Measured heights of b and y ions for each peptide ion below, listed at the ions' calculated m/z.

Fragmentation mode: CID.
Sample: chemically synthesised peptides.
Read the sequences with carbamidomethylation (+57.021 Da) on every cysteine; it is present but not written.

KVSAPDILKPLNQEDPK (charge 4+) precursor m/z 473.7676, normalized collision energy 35
[147.113, 3.0] <y1>, [228.171, 3.0] <b2>, [242.150, 6.0] <b5++>, [244.166, 100.0] <y2>, [299.663, 20.0] <b6++>
[308.650, 11.0] <y5++>, [315.203, 2.0] <b3>, [356.205, 41.0] <b7++>, [356.861, 14.0] <y9+++>, [359.193, 15.0] <y3>
[365.672, 6.0] <y6++>, [386.240, 34.0] <b4>, [394.556, 12.0] <y10+++>, [412.747, 28.0] <b8++>, [426.259, 33.0] <b12+++>
[432.250, 51.0] <y11+++>, [476.795, 2.0] <b9++>, [483.293, 1.0] <b5>, [488.235, 38.0] <y4>, [502.944, 20.0] <y13+++>
[511.959, 24.0] <b14+++>, [525.321, 1.0] <b10++>, [526.623, 23.0] <y14+++>, [534.788, 53.0] <y9++>, [550.302, 84.0] <b15+++>
[555.633, 2.0] <y15+++>, [581.863, 50.0] <b11++>, [582.653, 42.0] <b16+++>, [588.656, 5.0] <y16+++>, [591.330, 95.0] <y10++>
[598.320, 89.0] <b6>, [616.294, 28.0] <y5>, [638.885, 57.0] <b12++>, [647.872, 29.0] <y11++>, [702.914, 28.0] <b13++>
[705.385, 16.0] <y12++>, [711.404, 37.0] <b7>, [824.488, 18.0] <b8>, [824.949, 17.0] <b15++>, [940.473, 2.0] <y8>

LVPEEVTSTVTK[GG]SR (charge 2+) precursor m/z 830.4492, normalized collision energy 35
[262.151, 1.0] <y2>, [504.289, 3.0] <y3>, [568.298, 1.0] <b5>, [605.337, 7.0] <y4>, [667.366, 3.0] <b6>
[704.405, 3.0] <y5>, [724.373, 100.0] <y12++>, [768.414, 2.0] <b7>, [773.907, 2.0] <y13++>, [805.453, 3.0] <y6>
[892.485, 5.0] <y7>, [993.532, 7.0] <y8>, [1092.601, 2.0] <y9>, [1221.643, 2.0] <y10>, [1398.747, 2.0] <b12>
[1447.739, 2.0] <y12>

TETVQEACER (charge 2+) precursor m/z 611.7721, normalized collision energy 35
[175.119, 1.5] <y1>, [231.098, 24.6] <b2>, [304.162, 7.7] <y2>, [332.145, 15.4] <b3>, [396.669, 7.7] <y6++>
[431.214, 12.3] <b4>, [446.203, 4.6] <y7++>, [464.192, 32.3] <y3>, [496.727, 26.1] <y8++>, [535.229, 41.5] <y4>
[559.272, 20.0] <b5>, [561.248, 6.2] <y9++>, [664.272, 50.8] <y5>, [688.315, 16.9] <b6>, [759.352, 12.3] <b7>
[792.331, 100.0] <y6>, [891.399, 26.1] <y7>, [919.383, 3.1] <b8>, [992.447, 81.5] <y8>, [1048.425, 6.2] <b9>

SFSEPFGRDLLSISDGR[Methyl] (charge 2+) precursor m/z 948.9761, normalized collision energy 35
[448.215, 3.0] <y4>, [512.230, 1.0] <b9++>, [561.299, 3.0] <y5>, [573.317, 4.0] <y10++>, [601.828, 2.0] <y11++>
[648.331, 9.0] <y6>, [668.830, 2.0] <b12++>, [675.362, 1.0] <y12++>, [695.304, 1.0] <b6>, [723.889, 52.0] <y13++>
[725.372, 1.0] <b13++>, [752.325, 1.0] <b7>, [761.415, 8.0] <y7>, [788.410, 6.0] <y14++>, [826.402, 1.0] <b15++>
[831.926, 8.0] <y15++>, [854.912, 1.0] <b16++>, [874.499, 32.0] <y8>, [905.460, 7.0] <y16++>, [908.426, 12.0] <b8>
[989.526, 9.0] <y9>, [1023.453, 33.0] <b9>, [1136.537, 4.0] <b10>, [1202.649, 3.0] <y11>, [1249.621, 12.0] <b11>
[1336.653, 4.0] <b12>, [1449.737, 8.0] <b13>, [1536.769, 5.0] <b14>, [1651.796, 100.0] <b15>, [1708.818, 6.0] <b16>

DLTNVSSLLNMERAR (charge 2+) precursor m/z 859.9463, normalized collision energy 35
[402.257, 4.0] <y3>, [444.209, 2.0] <b4>, [445.237, 2.0] <y7++>, [501.779, 2.0] <y8++>, [543.277, 4.0] <b5>
[545.295, 2.0] <y9++>, [588.811, 2.0] <y10++>, [630.309, 6.0] <b6>, [638.346, 3.0] <y11++>, [662.340, 2.0] <y5>
[695.367, 3.0] <y12++>, [717.341, 2.0] <b7>, [737.372, 3.0] <b13++>, [745.891, 6.0] <y13++>, [772.891, 2.0] <b14++>
[776.383, 3.0] <y6>, [802.433, 100.0] <y14++>, [830.425, 5.0] <b8>, [889.467, 2.0] <y7>, [943.509, 2.0] <b9>
[1002.551, 2.0] <y8>, [1089.583, 2.0] <y9>, [1176.615, 3.0] <y10>, [1473.737, 2.0] <b13>, [1544.774, 3.0] <b14>

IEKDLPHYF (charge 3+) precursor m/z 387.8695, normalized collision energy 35
[166.086, 17.3] <y1>, [243.134, 14.3] <b2>, [243.632, 14.3] <b4++>, [282.134, 21.4] <y4++>, [300.174, 29.6] <b5++>
[329.150, 27.5] <y2>, [338.676, 8.2] <y5++>, [371.229, 2.0] <b3>, [417.229, 33.7] <b7++>, [460.237, 24.5] <y7++>
[466.208, 5.1] <y3>, [486.256, 18.4] <b4>, [498.761, 45.9] <b8++>, [524.759, 100.0] <y8++>, [563.261, 72.5] <y4>
[599.340, 6.1] <b5>, [676.345, 5.1] <y5>, [791.372, 4.1] <y6>

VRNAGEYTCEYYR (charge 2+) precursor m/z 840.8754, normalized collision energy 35
[256.177, 6.0] <b2>, [338.182, 7.0] <y2>, [370.220, 8.0] <b3>, [441.257, 4.0] <b4>, [446.220, 2.0] <b8++>
[498.278, 7.0] <b5>, [501.246, 63.0] <y3>, [526.235, 1.0] <b9++>, [527.719, 2.0] <y7++>, [590.756, 2.0] <b10++>
[627.321, 51.0] <b6>, [630.288, 10.0] <y4>, [656.269, 1.0] <y10++>, [672.288, 3.0] <b11++>, [713.291, 4.0] <y11++>
[753.820, 3.0] <b12++>, [790.384, 39.0] <b7>, [791.341, 23.0] <y12++>, [891.432, 45.0] <b8>, [1051.463, 9.0] <b9>
[1054.430, 100.0] <y7>, [1180.505, 84.0] <b10>, [1183.472, 16.0] <y8>, [1240.494, 51.0] <y9>, [1311.531, 35.0] <y10>
[1343.568, 30.0] <b11>, [1425.574, 63.0] <y11>, [1506.632, 29.0] <b12>

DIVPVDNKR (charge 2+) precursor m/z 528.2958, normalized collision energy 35
[175.119, 2.0] <y1>, [229.118, 32.0] <b2>, [316.180, 1.0] <y5++>, [328.187, 11.0] <b3>, [364.706, 80.0] <y6++>
[414.240, 42.0] <y7++>, [417.257, 5.0] <y3>, [425.239, 1.0] <b4>, [470.782, 6.0] <y8++>, [532.284, 4.0] <y4>
[631.352, 4.0] <y5>, [728.405, 100.0] <y6>, [827.473, 5.0] <y7>